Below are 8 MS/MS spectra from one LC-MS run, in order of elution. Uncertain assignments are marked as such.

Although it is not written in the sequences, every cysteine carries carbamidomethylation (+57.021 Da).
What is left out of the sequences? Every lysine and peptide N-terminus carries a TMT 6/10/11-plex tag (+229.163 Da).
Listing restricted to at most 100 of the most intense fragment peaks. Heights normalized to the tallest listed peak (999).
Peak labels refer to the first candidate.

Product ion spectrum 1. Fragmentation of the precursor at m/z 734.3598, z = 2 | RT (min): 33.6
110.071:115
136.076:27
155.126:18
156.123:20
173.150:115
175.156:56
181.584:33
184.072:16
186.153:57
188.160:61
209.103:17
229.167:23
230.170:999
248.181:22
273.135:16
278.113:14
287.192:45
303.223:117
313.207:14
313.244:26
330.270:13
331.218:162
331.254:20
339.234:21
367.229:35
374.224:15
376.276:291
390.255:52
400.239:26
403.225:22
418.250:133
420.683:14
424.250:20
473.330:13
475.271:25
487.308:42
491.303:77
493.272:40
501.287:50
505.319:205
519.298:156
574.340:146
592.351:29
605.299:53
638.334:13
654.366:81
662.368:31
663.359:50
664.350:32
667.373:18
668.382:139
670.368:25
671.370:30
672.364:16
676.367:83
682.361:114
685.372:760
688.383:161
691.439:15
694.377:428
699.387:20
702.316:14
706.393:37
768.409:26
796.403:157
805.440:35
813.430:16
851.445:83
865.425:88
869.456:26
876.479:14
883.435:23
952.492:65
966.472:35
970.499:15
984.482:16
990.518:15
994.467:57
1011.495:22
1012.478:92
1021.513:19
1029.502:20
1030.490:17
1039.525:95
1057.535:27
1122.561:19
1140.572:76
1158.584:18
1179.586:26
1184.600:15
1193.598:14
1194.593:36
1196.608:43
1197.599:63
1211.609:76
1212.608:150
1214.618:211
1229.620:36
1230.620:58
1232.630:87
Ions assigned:
mz,ion
376.276,y1
505.319,y2
331.218,b1
418.250,b2
519.298,b3
682.361,b4
796.403,b5
487.308,y2-H2O
574.340,y3-H3PO4
688.383,y4-H3PO4
851.445,y5-H3PO4
952.492,y6-H3PO4
1039.525,y7-H3PO4
400.239,b2-H2O
501.287,b3-H2O
664.350,b4-H2O
865.425,b6-H3PO4
994.467,b7-H3PO4
303.223,a1
390.255,a2
491.303,a3
654.366,a4
768.409,a5
685.372,parent-H3PO4++
278.113,internal-YN
136.076,immonium Y
230.170,intact tag
Sequence: TSTYNS[Phospho]EK
Certainty: high, 99%

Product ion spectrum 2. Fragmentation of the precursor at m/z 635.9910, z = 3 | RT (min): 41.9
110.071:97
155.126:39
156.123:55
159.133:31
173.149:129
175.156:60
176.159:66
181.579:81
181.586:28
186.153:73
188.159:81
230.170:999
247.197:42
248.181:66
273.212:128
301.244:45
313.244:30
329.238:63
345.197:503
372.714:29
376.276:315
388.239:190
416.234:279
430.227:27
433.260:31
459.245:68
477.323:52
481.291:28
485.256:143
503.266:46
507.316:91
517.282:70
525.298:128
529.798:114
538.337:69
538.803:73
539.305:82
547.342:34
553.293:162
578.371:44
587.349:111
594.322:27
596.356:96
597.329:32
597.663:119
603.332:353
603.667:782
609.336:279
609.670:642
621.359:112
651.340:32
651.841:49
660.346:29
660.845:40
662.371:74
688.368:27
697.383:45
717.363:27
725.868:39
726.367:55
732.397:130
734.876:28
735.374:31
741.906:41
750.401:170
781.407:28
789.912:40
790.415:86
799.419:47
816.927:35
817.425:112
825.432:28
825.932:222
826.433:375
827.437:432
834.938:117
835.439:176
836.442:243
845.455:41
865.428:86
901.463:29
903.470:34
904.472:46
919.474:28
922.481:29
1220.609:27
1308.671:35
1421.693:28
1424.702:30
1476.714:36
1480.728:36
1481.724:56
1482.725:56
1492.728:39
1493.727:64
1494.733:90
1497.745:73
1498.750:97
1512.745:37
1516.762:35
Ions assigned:
mz,ion
376.276,y1
507.316,y2
621.359,y3
750.401,y4
865.428,y5
662.371,y7++
345.197,b1
416.234,b2
732.397,y4-H2O
485.256,b3-H3PO4
529.798,b6-H3PO4++
594.322,b7-H3PO4++
651.340,b8-H3PO4++
388.239,a2
603.332,parent-H3PO4+++
230.170,intact tag
651.841,b8-H3PO4++ M+1
Sequence: DAS[Phospho]TKDENMK
Certainty: fairly high, 85%
Runners-up: DAST[Phospho]KDENMK, very low, 15%

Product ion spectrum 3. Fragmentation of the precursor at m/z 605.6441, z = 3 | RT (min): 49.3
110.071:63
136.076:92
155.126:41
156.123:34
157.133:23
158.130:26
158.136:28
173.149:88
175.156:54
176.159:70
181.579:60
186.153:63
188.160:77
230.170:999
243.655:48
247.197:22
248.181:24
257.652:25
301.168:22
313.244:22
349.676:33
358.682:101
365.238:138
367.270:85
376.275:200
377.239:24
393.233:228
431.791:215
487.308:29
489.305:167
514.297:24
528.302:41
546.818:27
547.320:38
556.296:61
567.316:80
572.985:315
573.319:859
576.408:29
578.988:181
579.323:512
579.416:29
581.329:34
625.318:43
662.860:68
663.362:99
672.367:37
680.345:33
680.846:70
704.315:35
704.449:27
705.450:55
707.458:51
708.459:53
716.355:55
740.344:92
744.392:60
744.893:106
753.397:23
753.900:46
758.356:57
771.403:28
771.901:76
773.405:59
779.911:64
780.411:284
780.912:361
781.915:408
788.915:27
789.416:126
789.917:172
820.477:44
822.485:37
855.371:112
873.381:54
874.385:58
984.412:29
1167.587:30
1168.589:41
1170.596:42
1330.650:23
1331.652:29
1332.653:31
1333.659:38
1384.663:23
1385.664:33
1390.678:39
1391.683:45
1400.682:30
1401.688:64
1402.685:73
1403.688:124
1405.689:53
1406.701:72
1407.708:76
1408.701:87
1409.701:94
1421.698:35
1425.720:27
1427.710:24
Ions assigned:
mz,ion
376.275,y1
367.270,y2++
431.791,y3++
489.305,y4++
546.818,y5++
393.233,b1
556.296,b2
581.329,y6-H3PO4++
662.860,y7-H3PO4++
625.318,b3-H3PO4
740.344,b4-H3PO4
855.371,b5-H3PO4
984.412,b6-H3PO4
365.238,a1
528.302,a2
572.985,parent-H3PO4+++
136.076,immonium Y
230.170,intact tag
663.362,y7-H3PO4++ M+1
Sequence: YYS[Phospho]DDEKK
Certainty: high, 99%

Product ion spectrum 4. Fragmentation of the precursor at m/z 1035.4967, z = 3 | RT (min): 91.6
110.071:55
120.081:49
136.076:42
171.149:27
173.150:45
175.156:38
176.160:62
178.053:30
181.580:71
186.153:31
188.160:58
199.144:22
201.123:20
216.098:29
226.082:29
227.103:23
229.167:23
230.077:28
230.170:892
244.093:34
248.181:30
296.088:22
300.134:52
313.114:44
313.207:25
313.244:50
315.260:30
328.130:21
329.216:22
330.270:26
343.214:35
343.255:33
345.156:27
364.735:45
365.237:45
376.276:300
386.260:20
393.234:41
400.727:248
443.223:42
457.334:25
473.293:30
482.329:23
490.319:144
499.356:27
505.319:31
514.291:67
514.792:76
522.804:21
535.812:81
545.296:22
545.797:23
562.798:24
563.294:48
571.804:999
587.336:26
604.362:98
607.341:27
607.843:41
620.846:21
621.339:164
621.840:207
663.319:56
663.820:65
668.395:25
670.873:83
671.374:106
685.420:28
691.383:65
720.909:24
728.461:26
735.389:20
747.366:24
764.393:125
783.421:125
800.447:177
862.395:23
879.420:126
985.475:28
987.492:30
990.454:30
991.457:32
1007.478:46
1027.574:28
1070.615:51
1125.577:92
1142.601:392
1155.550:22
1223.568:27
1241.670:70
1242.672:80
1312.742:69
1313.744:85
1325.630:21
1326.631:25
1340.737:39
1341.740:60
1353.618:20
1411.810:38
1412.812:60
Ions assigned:
mz,ion
376.276,y1
490.319,y2
604.362,y3
764.393,y4
879.420,y5
1007.478,y6
343.255,b1
499.356,b2
685.420,b4
343.214,b4++
800.447,b5
400.727,b5++
1027.574,b7
514.291,b7++
1142.601,b8
571.804,b8++
1241.670,b9
621.339,b9++
1340.737,b10
670.873,b10++
473.293,y2-NH3
587.336,y3-NH3
747.366,y4-NH3
862.395,y5-NH3
990.454,y6-NH3
1223.568,y8-H3PO4
482.329,b2-NH3
668.395,b4-NH3
783.421,b5-NH3
1125.577,b8-NH3
562.798,b8-H2O++
563.294,b8-NH3++
315.260,a1
1312.742,a10
171.149,internal-VV-CO
199.144,internal-VV
201.123,internal-VT
216.098,internal-TN
226.082,internal-NE-H2O
230.077,internal-ND
244.093,internal-NE
120.081,immonium F
230.170,intact tag
514.792,b7++ M+1
621.840,b9++ M+1
671.374,b10++ M+1
991.457,y6-NH3 M+1
1242.672,b9 M+1
1313.744,a10 M+1
1341.740,b10 M+1
Sequence: IRGEDINDVVVTNES[Phospho]FQDCNNK
Certainty: fairly high, 90%
Runners-up: IRGEDINDVVVT[Phospho]NESFQDCNNK, very low, 10%

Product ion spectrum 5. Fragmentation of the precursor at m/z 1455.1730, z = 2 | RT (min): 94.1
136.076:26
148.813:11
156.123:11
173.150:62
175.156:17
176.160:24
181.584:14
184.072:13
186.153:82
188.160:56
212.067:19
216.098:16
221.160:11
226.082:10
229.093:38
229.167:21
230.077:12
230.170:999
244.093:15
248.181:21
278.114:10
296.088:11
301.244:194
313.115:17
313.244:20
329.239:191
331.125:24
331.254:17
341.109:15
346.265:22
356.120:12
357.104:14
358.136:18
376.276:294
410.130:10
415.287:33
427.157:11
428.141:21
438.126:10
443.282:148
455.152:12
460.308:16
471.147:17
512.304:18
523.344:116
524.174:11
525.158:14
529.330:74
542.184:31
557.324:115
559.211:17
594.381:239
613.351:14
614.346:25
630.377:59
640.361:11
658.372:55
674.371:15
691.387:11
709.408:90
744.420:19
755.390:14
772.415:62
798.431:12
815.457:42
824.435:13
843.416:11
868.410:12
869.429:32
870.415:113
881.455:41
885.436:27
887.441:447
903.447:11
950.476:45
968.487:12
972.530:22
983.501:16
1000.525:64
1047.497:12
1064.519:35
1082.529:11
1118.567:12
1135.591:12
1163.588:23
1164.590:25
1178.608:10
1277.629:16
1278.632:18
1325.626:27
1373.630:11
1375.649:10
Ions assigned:
mz,ion
376.276,y1
523.344,y2
594.381,y3
709.408,y4
824.435,y5
881.455,y6
329.239,b1
443.282,b2
557.324,b3
658.372,b4
772.415,b5
887.441,b6
1000.525,b7
1163.588,b8
1277.629,b9
950.476,y7-H3PO4
1064.519,y8-H3PO4
640.361,b4-H2O
755.390,b5-NH3
869.429,b6-H2O
870.415,b6-NH3
983.501,b7-NH3
301.244,a1
415.287,a2
529.330,a3
630.377,a4
744.420,a5
972.530,a7
1135.591,a8
216.098,internal-NT
226.082,internal-NE-H2O
229.093,internal-NN
230.077,internal-ND
244.093,internal-NE
278.114,internal-YN
313.115,internal-TND-H2O
331.125,internal-TND
358.136,internal-NNE
136.076,immonium Y
230.170,intact tag
1164.590,b8 M+1
1278.632,b9 M+1
Sequence: VNNTNDIYNNENLNS[Phospho]GDDAFK
Certainty: high, 98%

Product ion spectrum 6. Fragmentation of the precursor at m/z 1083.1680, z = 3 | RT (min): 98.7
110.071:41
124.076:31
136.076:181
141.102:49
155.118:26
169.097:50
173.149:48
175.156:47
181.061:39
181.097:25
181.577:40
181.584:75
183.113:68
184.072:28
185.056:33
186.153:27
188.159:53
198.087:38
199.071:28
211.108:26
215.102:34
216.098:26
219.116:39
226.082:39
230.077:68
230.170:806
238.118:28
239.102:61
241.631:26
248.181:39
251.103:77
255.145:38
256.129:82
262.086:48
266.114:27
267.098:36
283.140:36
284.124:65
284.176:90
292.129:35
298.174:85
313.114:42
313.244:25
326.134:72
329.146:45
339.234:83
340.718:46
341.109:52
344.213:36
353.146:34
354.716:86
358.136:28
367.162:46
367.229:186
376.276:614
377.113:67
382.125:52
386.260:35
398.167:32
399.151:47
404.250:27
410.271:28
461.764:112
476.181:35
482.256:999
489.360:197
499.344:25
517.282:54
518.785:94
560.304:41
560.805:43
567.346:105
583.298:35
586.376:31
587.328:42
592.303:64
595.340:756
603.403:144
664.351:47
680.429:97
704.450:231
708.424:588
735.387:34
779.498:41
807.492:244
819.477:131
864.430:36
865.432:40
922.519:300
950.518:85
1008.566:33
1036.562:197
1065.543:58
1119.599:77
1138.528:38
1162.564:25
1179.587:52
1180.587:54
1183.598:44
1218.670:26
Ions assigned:
mz,ion
376.276,y1
489.360,y2
603.403,y3
704.450,y4
819.477,y5
950.518,y6
1065.543,y7
1179.587,y8
367.229,b1
482.256,b2
241.631,b2++
595.340,b3
298.174,b3++
708.424,b4
354.716,b4++
807.492,b5
404.250,b5++
922.519,b6
461.764,b6++
1036.562,b7
518.785,b7++
1183.598,b8
592.303,b8++
586.376,y3-NH3
344.213,y4-NH3++
1162.564,y8-NH3
1119.599,b8-CH4SO
583.298,b8-H2O++
1218.670,b9-CH4SO
339.234,a1
567.346,a3
680.429,a4
779.498,a5
1008.566,a7
198.087,internal-TN-H2O
215.102,internal-VD
216.098,internal-TN
230.077,internal-DN
262.086,internal-NM[Oxidation]
292.129,internal-YQ
329.146,internal-VDN
358.136,internal-QND
377.113,internal-DNM[Oxidation]
476.181,internal-VDNM[Oxidation]
110.071,immonium H
136.076,immonium Y
230.170,intact tag
1180.587,y8 M+1
Sequence: HDIIVDNM[Oxidation]VNS[Phospho]VDYQNDMDTNIK
Certainty: medium, 65%
Runners-up: HDIIVDNM[Oxidation]VNSVDY[Phospho]QNDMDTNIK, very low, 30%

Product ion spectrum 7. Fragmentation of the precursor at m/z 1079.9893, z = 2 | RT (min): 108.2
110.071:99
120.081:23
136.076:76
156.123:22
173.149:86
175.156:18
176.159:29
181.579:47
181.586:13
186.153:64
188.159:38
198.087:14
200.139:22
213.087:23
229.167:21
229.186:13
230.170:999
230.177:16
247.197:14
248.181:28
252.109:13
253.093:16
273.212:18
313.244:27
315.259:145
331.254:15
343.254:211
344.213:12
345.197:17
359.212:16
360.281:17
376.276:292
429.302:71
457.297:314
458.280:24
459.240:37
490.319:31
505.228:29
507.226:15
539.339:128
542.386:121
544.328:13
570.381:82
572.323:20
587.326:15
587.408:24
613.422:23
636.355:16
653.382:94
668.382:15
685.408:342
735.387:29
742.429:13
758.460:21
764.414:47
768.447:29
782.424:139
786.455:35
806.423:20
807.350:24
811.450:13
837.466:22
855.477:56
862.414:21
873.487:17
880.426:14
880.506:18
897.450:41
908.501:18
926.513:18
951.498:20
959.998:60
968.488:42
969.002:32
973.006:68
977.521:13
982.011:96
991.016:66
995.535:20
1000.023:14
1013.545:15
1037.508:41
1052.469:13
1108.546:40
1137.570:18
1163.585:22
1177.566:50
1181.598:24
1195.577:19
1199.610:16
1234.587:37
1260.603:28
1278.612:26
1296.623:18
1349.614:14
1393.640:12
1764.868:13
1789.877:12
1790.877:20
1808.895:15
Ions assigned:
mz,ion
376.276,y1
539.339,y2
653.382,y3
782.424,y4
897.450,y5
968.488,y6
343.254,b1
457.297,b2
570.381,b3
685.408,b4
786.455,b5
636.355,y3-NH3
764.414,y4-H2O
880.426,y5-NH3
1037.508,y7-H3PO4
1108.546,y8-H3PO4
668.382,b4-NH3
768.447,b5-H2O
855.477,b6-H3PO4
926.513,b7-H3PO4
315.259,a1
429.302,a2
542.386,a3
758.460,a5
136.076,immonium Y
230.170,intact tag
Sequence: LNIDTS[Phospho]AS[Phospho]ADENYK
Certainty: medium, 70%
Runners-up: LNIDT[Phospho]SAS[Phospho]ADENYK, very low, 25%

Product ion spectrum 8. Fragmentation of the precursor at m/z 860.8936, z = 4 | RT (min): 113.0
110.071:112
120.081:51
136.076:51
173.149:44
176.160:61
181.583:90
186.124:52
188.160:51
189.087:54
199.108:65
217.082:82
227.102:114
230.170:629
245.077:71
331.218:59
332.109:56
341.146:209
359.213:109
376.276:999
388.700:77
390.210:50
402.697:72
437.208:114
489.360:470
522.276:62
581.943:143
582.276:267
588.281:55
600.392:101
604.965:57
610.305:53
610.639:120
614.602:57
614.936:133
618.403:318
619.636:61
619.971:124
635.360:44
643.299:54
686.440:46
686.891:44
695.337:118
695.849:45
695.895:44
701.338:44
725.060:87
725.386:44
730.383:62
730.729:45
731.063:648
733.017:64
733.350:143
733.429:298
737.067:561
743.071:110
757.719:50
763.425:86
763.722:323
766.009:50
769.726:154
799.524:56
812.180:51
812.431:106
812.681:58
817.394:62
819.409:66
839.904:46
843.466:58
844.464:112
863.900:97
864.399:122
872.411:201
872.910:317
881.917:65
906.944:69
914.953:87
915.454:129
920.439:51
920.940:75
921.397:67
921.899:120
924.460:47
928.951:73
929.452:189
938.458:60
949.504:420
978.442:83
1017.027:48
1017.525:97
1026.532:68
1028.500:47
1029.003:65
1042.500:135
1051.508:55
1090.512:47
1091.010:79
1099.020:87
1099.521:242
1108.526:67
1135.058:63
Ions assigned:
mz,ion
376.276,y1
489.360,y2
618.403,y3
733.429,y4
949.504,y6
359.213,b1
402.697,b4++
600.392,y3-H2O
844.464,y5-H2O
437.208,b5-H3PO4++
921.397,b12-H3PO4++
331.218,a1
332.109,internal-SED
341.146,internal-PEN
120.081,immonium F
136.076,immonium Y
230.170,intact tag
921.899,b12-H3PO4++ M+1
Sequence: ERCES[Phospho]S[Phospho]FYRSFTLPENVSEDEIK
Certainty: very low, 25%
Runners-up: ERCES[Phospho]SFYRS[Phospho]FTLPENVSEDEIK, very low, 25%; ERCES[Phospho]SFY[Phospho]RSFTLPENVSEDEIK, very low, 20%; ERCES[Phospho]SFYRSFT[Phospho]LPENVSEDEIK, very low, 10%; other, very low, 20%

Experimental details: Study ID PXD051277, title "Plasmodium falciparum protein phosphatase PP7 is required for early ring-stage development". The specimen is from Plasmodium falciparum 3D7. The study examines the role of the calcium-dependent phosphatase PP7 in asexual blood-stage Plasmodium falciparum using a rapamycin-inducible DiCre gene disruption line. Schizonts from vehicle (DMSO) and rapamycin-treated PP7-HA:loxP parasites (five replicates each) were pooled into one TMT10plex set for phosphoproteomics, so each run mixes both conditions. Saponin-lysed schizont pellets, urea lysis, LysC/trypsin digestion, TMT10plex labelling and pooling, SMOAC (TiO2 then Fe-NTA) phosphopeptide enrichment, basic reversed-phase fractionation; Orbitrap Eclipse with HCD MS2 or SPS-MS3 acquisition. Experimental condition: strain: 3D7 DiCre PP7-HA:loxP; material: schizonts (saponin-lysed parasite pellet); medium: RPMI 1640 with Albumax II in human erythrocytes; extract: SMOAC phosphopeptide enrichment, basic reversed-phase fractionation; tmt channels: vehicle (DMSO) vs rapamycin-induced PP7 disruption, 5 each; fraction: fraction 4. Digestion protease: trypsin. Spectra were recorded on Orbitrap Eclipse using HCD fragmentation.